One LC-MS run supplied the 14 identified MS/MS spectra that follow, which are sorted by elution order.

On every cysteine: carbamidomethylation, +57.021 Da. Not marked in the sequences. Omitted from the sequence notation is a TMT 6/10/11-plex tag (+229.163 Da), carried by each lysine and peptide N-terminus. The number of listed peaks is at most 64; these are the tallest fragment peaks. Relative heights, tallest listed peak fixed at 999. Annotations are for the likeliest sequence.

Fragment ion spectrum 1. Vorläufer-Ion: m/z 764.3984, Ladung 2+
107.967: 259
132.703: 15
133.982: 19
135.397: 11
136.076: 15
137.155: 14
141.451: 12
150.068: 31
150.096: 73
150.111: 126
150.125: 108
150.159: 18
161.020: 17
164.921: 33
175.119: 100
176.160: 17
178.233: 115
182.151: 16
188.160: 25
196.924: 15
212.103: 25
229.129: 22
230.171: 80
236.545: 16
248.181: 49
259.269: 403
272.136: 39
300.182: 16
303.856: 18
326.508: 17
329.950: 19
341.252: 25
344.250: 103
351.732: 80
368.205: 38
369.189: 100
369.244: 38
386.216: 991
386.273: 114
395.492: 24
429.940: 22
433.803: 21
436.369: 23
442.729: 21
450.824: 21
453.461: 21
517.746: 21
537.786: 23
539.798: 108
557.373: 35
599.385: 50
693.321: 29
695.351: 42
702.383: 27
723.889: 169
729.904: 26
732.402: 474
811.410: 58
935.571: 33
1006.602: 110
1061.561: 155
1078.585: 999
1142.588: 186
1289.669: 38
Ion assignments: 175.119 [y1]; 386.216 [y3]; 386.273 [b1]; 1142.588 [b9]; 272.136 [y2-17]; 368.205 [y3-18]; 369.189 [y3-17]; 1078.585 [b9-64]; 732.402 [p-64^2]; 230.171 [intact tag]
Call: RPGSM(ox)GPVDPNR
Conf.: very likely
Calculated mass: 1526.7827 Da | Precursor error: -0.3 ppm | Observed mass: 1526.782 Da | Stretches of unproven order: P2-D9, P10-N11

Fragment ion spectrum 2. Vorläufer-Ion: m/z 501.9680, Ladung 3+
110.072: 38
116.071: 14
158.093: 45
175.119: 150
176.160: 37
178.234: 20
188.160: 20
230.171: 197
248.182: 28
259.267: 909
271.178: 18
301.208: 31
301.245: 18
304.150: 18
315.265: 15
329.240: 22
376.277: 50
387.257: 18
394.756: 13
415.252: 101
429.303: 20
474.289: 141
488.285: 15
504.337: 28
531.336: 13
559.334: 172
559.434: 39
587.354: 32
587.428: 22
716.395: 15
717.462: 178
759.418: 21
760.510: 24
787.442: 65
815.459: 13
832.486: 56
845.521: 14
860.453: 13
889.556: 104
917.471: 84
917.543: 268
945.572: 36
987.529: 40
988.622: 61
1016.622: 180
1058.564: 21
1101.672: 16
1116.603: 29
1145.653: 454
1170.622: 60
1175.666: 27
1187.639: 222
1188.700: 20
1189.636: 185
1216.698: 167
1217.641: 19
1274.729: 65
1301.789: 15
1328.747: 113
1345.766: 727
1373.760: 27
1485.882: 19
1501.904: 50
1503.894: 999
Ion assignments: 175.119 [y1]; 717.462 [y4]; 832.486 [y5]; 945.572 [y6]; 1175.666 [y8]; 329.240 [b1]; 559.334 [b3]; 787.442 [b5]; 158.093 [y1-17]; 815.459 [y5-17]; 301.245 [a1]; 531.336 [a3]; 1503.894 [p]; 230.171 [intact tag]
Call: VTEIDKQGR
Conf.: very likely
Calculated mass: 1502.8822 Da | Precursor error: -0.0 ppm | Observed mass: 1502.882 Da | Stretches of unproven order: T2-E3, K6-G8

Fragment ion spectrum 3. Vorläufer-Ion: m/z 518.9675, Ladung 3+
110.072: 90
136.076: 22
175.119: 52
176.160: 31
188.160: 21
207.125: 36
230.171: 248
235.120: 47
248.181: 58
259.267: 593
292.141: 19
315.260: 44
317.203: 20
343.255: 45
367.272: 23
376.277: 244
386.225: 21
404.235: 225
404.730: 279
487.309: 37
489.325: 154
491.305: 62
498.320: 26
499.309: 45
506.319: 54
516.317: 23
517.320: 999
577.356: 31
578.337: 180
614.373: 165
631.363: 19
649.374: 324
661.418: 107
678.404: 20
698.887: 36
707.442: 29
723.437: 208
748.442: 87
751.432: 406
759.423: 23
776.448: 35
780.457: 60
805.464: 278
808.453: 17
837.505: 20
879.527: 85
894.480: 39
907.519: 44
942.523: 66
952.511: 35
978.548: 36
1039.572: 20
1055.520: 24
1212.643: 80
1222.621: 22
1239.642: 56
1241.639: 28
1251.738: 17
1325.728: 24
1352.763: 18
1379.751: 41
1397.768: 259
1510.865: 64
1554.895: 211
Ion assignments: 175.119 [y1]; 661.418 [y3]; 776.448 [y4]; 978.548 [y6]; 1212.643 [y8]; 343.255 [b1]; 506.319 [b2]; 577.356 [b3]; 678.404 [b4]; 894.480 [b6]; 1251.738 [b7]; 759.423 [y4-17]; 315.260 [a1]; 1554.895 [p]; 136.076 [imm. Y]; 230.171 [intact tag]
Call: IYATTDKER
Conf.: very likely
Calculated mass: 1553.8819 Da | Precursor error: -0.8 ppm | Observed mass: 1553.881 Da | Stretches of unproven order: none

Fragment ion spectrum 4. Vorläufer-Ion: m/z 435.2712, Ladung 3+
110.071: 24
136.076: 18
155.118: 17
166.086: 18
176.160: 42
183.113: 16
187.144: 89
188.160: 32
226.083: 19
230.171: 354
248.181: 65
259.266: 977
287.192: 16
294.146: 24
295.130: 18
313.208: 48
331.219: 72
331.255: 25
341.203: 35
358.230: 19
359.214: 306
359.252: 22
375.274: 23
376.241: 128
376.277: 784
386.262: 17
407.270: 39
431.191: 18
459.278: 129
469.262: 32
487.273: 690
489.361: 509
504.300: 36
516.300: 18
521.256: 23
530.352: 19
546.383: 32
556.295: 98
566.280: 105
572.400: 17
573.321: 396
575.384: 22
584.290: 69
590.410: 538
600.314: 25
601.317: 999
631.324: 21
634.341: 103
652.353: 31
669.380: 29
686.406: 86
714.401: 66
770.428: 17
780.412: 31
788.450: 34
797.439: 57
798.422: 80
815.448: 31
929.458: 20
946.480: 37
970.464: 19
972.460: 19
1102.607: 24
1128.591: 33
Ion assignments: 376.277 [y1]; 489.361 [y2]; 590.410 [y3]; 359.214 [b1]; 487.273 [b2]; 601.317 [b3]; 714.401 [b4]; 815.448 [b5]; 359.252 [y1-17]; 572.400 [y3-18]; 287.192 [y3-17^2]; 469.262 [b2-18]; 584.290 [b3-17]; 797.439 [b5-18]; 798.422 [b5-17]; 331.219 [a1]; 459.278 [a2]; 573.321 [a3]; 686.406 [a4]; 230.171 [intact tag]
Call: EQNITIK
Conf.: near certain
Calculated mass: 1302.7913 Da | Precursor error: +0.4 ppm | Observed mass: 1302.792 Da | Stretches of unproven order: none

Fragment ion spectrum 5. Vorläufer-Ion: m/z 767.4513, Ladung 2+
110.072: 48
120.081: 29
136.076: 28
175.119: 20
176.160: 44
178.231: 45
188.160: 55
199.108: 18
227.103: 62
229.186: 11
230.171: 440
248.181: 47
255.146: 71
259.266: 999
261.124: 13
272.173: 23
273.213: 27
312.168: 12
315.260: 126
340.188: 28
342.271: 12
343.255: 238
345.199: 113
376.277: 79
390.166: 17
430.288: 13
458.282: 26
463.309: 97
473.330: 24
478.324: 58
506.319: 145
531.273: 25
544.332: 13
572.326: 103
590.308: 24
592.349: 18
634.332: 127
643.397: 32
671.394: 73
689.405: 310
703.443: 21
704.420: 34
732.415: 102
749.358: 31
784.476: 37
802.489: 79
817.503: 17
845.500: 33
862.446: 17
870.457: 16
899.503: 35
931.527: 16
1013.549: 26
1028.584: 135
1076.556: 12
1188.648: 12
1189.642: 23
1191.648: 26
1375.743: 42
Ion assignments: 376.277 [y1]; 463.309 [y2]; 592.349 [y3]; 689.405 [y4]; 802.489 [y5]; 931.527 [y6]; 1028.584 [y7]; 1191.648 [y8]; 343.255 [b1]; 506.319 [b2]; 732.415 [b4]; 845.500 [b5]; 671.394 [y4-18]; 784.476 [y5-18]; 315.260 [a1]; 478.324 [a2]; 704.420 [a4]; 817.503 [a5]; 340.188 [internal-PEL]; 390.166 [internal-YPE]; 136.076 [imm. Y]; 230.171 [intact tag]
Call: LYPELPESK
Conf.: near certain
Calculated mass: 1532.8856 Da | Precursor error: +1.6 ppm | Observed mass: 1532.888 Da | Stretches of unproven order: none

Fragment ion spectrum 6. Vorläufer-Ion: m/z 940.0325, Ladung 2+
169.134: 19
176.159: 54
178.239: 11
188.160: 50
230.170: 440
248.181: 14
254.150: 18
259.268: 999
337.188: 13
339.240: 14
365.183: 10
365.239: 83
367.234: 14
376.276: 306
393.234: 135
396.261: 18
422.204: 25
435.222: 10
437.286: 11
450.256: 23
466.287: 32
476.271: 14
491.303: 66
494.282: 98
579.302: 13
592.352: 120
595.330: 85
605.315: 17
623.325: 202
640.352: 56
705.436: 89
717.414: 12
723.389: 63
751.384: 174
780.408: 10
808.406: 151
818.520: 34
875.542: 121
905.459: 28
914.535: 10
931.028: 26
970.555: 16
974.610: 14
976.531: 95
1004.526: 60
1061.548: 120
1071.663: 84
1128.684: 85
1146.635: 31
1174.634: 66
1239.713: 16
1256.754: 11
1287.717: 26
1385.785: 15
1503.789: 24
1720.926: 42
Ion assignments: 376.276 [y1]; 491.303 [y2]; 592.352 [y3]; 705.436 [y4]; 818.520 [y5]; 875.542 [y6]; 974.610 [y7]; 1071.663 [y8]; 1128.684 [y9]; 1256.754 [y10]; 1385.785 [y11]; 393.234 [b1]; 494.282 [b2]; 623.325 [b3]; 751.384 [b4]; 808.406 [b5]; 905.459 [b6]; 1004.526 [b7]; 1061.548 [b8]; 1174.634 [b9]; 1287.717 [b10]; 1503.789 [b12]; 1239.713 [y10-17]; 476.271 [b2-18]; 605.315 [b3-18]; 365.239 [a1]; 466.287 [a2]; 595.330 [a3]; 723.389 [a4]; 780.408 [a5]; 976.531 [a7]; 1146.635 [a9]; 931.028 [p-18^2]; 254.150 [internal-GPV]; 367.234 [internal-PVGL]; 230.170 [intact tag]
Call: YTEQGPVGLLTDK
Conf.: near certain
Calculated mass: 1878.0504 Da | Precursor error: +0.0 ppm | Observed mass: 1878.050 Da | Stretches of unproven order: none

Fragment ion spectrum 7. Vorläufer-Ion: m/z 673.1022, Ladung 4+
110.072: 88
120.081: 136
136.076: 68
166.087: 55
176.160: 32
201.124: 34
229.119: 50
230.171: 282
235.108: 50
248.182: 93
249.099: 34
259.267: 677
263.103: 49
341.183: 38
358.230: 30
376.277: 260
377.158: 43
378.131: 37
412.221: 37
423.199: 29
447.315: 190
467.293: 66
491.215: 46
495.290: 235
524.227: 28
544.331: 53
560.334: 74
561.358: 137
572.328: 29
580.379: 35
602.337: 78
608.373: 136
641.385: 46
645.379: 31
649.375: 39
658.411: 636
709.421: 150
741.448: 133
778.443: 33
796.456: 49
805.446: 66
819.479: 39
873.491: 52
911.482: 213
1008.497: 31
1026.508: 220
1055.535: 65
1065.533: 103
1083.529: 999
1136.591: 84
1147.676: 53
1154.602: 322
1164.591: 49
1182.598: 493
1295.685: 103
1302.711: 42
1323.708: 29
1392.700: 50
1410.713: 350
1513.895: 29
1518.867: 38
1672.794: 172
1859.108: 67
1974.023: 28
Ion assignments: 376.277 [y1]; 447.315 [y2]; 561.358 [y3]; 658.411 [y4]; 805.446 [y5]; 358.230 [b2]; 495.290 [b3]; 608.373 [b4]; 709.421 [b5]; 796.456 [b6]; 911.482 [b7]; 1026.508 [b8]; 1083.529 [b9]; 1182.598 [b10]; 1295.685 [b11]; 1410.713 [b12]; 1672.794 [b14]; 544.331 [y3-17]; 641.385 [y4-17]; 741.448 [y5-64]; 778.443 [b6-18]; 1008.497 [b8-18]; 1164.591 [b10-18]; 1392.700 [b12-18]; 467.293 [a3]; 580.379 [a4]; 1055.535 [a9]; 1154.602 [a10]; 201.124 [internal-LD-28]; 229.119 [internal-LD]; 235.108 [internal-DF-28]; 263.103 [internal-DF]; 378.131 [internal-DFD]; 491.215 [internal-LDFD]; 110.072 [imm. H]; 120.081 [imm. F]; 230.171 [intact tag]
Call: AGHITSDDGVLDFDIVM(ox)PNAK
Conf.: near certain
Calculated mass: 2688.3835 Da | Precursor error: -1.4 ppm | Observed mass: 2688.380 Da | Stretches of unproven order: A1-G2, F13-D14, I15-V16

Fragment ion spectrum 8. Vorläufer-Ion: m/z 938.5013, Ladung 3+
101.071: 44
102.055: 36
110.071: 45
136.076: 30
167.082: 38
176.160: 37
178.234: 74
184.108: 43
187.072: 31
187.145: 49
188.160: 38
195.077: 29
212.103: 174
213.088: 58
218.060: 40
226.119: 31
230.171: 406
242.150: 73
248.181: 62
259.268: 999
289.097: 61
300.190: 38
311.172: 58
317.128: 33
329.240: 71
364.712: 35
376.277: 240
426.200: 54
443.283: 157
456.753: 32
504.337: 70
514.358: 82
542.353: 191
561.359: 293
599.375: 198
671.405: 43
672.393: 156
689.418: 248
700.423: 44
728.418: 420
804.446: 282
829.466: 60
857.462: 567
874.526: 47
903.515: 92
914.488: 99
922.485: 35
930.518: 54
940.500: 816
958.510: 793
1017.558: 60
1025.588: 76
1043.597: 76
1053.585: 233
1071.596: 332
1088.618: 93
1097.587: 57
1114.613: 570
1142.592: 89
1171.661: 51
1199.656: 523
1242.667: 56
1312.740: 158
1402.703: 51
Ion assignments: 376.277 [y1]; 504.337 [y2]; 561.359 [y3]; 689.418 [y4]; 804.446 [y5]; 903.515 [y6]; 1017.558 [y7]; 1114.613 [y8]; 1242.667 [y10]; 1402.703 [y11]; 329.240 [b1]; 443.283 [b2]; 542.353 [b3]; 599.375 [b4]; 728.418 [b5]; 857.462 [b6]; 958.510 [b7]; 1071.596 [b8]; 1199.656 [b9]; 1312.740 [b10]; 671.405 [y4-18]; 672.393 [y4-17]; 1097.587 [y8-17]; 940.500 [b7-18]; 1053.585 [b8-18]; 514.358 [a3]; 700.423 [a5]; 829.466 [a6]; 930.518 [a7]; 1043.597 [a8]; 1171.661 [a9]; 184.108 [internal-PN-28]; 187.072 [internal-GE]; 212.103 [internal-PN]; 218.060 [internal-CG]; 226.119 [internal-GAP]; 242.150 [internal-LQ]; 289.097 [internal-CGA]; 311.172 [internal-PNV]; 317.128 [internal-VCG]; 426.200 [internal-PNVD]; 101.071 [imm. Q]; 102.055 [imm. E]; 230.171 [intact tag]
Call: VNVGEETLQIVCGAPNVDQGQK
Conf.: near certain
Calculated mass: 2812.4795 Da | Precursor error: +0.9 ppm | Observed mass: 2812.482 Da | Stretches of unproven order: G13-A14

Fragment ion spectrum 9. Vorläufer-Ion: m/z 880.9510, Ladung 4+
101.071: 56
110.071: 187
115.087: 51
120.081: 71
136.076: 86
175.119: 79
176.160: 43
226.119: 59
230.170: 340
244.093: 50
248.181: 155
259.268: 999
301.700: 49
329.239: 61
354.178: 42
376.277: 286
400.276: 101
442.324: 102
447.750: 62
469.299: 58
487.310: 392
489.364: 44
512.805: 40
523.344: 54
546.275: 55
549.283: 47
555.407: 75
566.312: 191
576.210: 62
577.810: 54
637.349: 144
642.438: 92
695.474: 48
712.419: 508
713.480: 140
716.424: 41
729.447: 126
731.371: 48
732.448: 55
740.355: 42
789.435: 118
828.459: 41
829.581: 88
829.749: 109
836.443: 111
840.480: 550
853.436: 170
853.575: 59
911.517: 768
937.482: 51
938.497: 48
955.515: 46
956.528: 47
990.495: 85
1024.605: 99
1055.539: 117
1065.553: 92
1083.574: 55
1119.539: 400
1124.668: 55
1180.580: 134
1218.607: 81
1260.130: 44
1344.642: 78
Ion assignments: 175.119 [y1]; 566.312 [y4]; 637.349 [y5]; 836.443 [y7]; 937.482 [y8]; 1065.553 [y9]; 1180.580 [y10]; 400.276 [b2]; 487.310 [b3]; 712.419 [b5]; 840.480 [b6]; 911.517 [b7]; 1024.605 [b8]; 549.283 [y4-17]; 469.299 [b3-18]; 226.119 [internal-PQ]; 244.093 [internal-DQ]; 354.178 [internal-PQQ]; 101.071 [imm. Q]; 120.081 [imm. F]; 136.076 [imm. Y]; 230.170 [intact tag]
Call: AVSPQQAIVIADQNNASIQYDQTAQAPFFR
Conf.: very likely
Calculated mass: 3519.7949 Da | Precursor error: -5.7 ppm | Observed mass: 3519.775 Da | Stretches of unproven order: A1-V2, P4-Q5, V9-Y20, A24-Q25, P27-F29

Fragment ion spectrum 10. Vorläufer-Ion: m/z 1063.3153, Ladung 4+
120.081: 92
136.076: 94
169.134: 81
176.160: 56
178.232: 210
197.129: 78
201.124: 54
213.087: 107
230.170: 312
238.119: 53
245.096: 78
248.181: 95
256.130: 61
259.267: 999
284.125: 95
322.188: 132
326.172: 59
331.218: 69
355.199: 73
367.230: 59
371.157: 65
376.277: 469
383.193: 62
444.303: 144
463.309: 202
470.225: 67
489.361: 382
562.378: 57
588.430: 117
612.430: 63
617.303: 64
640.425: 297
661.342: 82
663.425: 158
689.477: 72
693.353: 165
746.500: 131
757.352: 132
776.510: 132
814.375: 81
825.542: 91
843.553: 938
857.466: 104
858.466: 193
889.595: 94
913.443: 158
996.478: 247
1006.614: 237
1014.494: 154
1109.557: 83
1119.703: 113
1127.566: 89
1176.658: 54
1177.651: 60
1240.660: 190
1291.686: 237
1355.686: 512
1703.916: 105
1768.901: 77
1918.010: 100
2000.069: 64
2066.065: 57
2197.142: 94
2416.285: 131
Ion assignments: 376.277 [y1]; 489.361 [y2]; 588.430 [y3]; 689.477 [y4]; 746.500 [y5]; 843.553 [y6]; 1006.614 [y7]; 1119.703 [y8]; 367.230 [b1]; 825.542 [y6-18]; 996.478 [b7-17]; 1109.557 [b8-17]; 238.119 [internal-PGT-18]; 256.130 [internal-PGT]; 284.125 [internal-PDA]; 326.172 [internal-IDP]; 355.199 [internal-PGTV]; 371.157 [internal-SPDA]; 383.193 [internal-PDAV]; 136.076 [imm. Y]; 230.170 [intact tag]
Call: HM(ox)QNGVTLIDPM(ox)NTYISPDAVIGSDTVIYPGTVIK
Conf.: very likely
Calculated mass: 4249.2056 Da | Precursor error: +6.2 ppm | Observed mass: 4249.232 Da | Stretches of unproven order: M2-V27

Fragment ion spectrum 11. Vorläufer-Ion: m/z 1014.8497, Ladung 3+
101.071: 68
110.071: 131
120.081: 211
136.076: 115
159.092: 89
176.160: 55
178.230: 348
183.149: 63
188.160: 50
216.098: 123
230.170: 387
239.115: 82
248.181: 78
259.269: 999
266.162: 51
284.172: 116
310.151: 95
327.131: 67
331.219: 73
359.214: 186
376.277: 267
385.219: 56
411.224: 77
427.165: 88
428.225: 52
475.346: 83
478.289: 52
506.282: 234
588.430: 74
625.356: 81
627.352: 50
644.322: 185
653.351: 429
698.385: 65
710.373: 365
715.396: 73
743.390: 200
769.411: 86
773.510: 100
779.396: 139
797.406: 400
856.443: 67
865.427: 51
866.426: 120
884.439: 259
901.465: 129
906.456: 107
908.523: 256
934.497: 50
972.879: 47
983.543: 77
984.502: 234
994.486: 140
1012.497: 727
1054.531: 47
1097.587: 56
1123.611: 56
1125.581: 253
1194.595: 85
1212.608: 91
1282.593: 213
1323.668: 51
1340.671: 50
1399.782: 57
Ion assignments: 376.277 [y1]; 475.346 [y2]; 588.430 [y3]; 773.510 [y5]; 644.322 [b4]; 743.390 [b5]; 906.456 [b6]; 1282.593 [b9]; 1340.671 [y21-18^2]; 715.396 [a5]; 101.071 [imm. Q]; 120.081 [imm. F]; 136.076 [imm. Y]; 159.092 [imm. W]; 230.170 [intact tag]
Call: DGQNVYFNDIWPSM(ox)DEINALVK
Conf.: very likely
Calculated mass: 3041.5210 Da | Precursor error: +2.1 ppm | Observed mass: 3041.527 Da | Stretches of unproven order: D1-N4, F7-D9, I10-I17, N18-A19

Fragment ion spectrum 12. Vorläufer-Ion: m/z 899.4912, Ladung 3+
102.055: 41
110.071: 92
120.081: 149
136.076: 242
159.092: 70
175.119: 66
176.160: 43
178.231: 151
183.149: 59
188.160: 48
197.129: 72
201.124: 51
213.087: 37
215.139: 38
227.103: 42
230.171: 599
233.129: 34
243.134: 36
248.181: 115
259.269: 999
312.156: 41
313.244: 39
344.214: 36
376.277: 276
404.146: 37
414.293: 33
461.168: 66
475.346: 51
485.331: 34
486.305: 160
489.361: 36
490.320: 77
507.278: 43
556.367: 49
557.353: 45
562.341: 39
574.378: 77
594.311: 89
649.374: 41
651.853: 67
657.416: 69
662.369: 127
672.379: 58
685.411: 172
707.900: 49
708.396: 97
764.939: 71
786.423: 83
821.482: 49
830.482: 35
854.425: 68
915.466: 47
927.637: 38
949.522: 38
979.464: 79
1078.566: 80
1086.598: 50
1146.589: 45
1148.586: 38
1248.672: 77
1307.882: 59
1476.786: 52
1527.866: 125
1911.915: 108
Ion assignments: 376.277 [y1]; 562.341 [y3]; 649.374 [y4]; 344.214 [b1]; 657.416 [b4]; 949.522 [b6]; 1078.566 [b7]; 1248.672 [b9]; 102.055 [imm. E]; 136.076 [imm. Y]; 230.171 [intact tag]
Call: NLSLYEELGILETTELSGEK
Conf.: very likely
Calculated mass: 2695.4573 Da | Precursor error: -2.1 ppm | Observed mass: 2695.452 Da | Stretches of unproven order: L2-L4, Y5-E6, L8-G9, I10-L16, G18-E19

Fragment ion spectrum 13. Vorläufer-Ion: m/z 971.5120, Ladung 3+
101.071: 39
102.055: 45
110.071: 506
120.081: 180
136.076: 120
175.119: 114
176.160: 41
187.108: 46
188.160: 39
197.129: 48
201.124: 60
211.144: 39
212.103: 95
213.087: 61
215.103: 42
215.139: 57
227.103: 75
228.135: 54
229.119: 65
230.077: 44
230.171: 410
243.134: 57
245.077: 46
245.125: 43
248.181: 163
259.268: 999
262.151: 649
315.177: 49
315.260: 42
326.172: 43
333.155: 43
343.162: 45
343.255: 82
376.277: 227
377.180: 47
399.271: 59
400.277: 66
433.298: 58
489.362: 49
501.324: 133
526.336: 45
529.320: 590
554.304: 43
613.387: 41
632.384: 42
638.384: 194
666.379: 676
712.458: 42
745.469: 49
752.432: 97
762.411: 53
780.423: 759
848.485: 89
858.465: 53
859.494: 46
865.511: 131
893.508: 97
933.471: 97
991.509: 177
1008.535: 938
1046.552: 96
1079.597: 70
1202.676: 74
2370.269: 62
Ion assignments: 376.277 [y1]; 489.362 [y2]; 343.255 [b1]; 613.387 [b4]; 712.458 [b5]; 859.494 [b6]; 315.260 [a1]; 101.071 [imm. Q]; 102.055 [imm. E]; 120.081 [imm. F]; 136.076 [imm. Y]; 230.171 [intact tag]
Call: LAQAVM(ox)YGAEIIAIDGNFDDALK
Conf.: very likely
Calculated mass: 2911.5407 Da | Precursor error: -9.1 ppm | Observed mass: 2911.514 Da | Stretches of unproven order: A2-A4, Y7-A21

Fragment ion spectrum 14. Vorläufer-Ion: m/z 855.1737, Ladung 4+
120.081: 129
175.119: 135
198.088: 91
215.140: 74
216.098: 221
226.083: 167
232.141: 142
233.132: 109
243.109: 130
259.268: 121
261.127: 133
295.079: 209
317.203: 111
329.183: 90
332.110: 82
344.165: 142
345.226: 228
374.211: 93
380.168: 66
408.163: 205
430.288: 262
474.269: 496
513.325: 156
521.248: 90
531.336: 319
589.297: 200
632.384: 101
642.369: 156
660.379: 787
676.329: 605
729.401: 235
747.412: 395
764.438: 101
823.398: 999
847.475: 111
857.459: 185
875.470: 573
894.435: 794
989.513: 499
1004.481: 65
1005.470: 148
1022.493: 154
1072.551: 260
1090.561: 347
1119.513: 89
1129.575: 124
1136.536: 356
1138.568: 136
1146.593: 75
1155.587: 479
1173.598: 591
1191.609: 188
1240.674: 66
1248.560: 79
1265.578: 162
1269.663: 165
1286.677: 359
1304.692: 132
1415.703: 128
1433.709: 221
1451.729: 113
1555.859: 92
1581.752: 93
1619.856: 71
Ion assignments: 175.119 [y1]; 232.141 [y2]; 345.226 [y3]; 474.269 [y4]; 589.297 [y5]; 676.329 [y6]; 823.398 [y7]; 894.435 [y8]; 1022.493 [y9]; 1136.536 [y10]; 1265.578 [y11]; 317.203 [b1]; 430.288 [b2]; 531.336 [b3]; 660.379 [b4]; 747.412 [b5]; 875.470 [b6]; 989.513 [b7]; 1090.561 [b8]; 1191.609 [b9]; 1304.692 [b10]; 1451.729 [b11]; 1004.481 [y9-18]; 1005.470 [y9-17]; 1119.513 [y10-17]; 1248.560 [y11-17]; 513.325 [b3-18]; 642.369 [b4-18]; 729.401 [b5-18]; 857.459 [b6-18]; 1072.551 [b8-18]; 1173.598 [b9-18]; 1286.677 [b10-18]; 1433.709 [b11-18]; 1581.752 [b12-17]; 632.384 [a4]; 847.475 [a6]; 198.088 [internal-SQ-18]; 215.140 [internal-IT]; 216.098 [internal-SQ]; 233.132 [internal-LM(ox)-28]; 243.109 [internal-QN]; 261.127 [internal-LM(ox)]; 295.079 [internal-M(ox)M(ox)]; 329.183 [internal-ITN]; 332.110 [internal-SDE]; 374.211 [internal-M(ox)II]; 408.163 [internal-LM(ox)M(ox)]; 521.248 [internal-LM(ox)M(ox)I]; 120.081 [imm. F]
Call: SITESQNTTLM(ox)M(ox)IITNLENQAFSDELGR
Conf.: near certain
Calculated mass: 3416.6642 Da | Precursor error: +0.4 ppm | Observed mass: 3416.666 Da | Stretches of unproven order: M12-L17

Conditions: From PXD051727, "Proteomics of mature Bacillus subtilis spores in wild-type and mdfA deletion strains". The material is from Bacillus subtilis PY79. Recorded for this sample: strain: PY79; material: mature spores; extract: high pH reversed-phase peptide fraction; fraction: 4. Peptides were produced with trypsin as the protease. Instrument used: Orbitrap Fusion.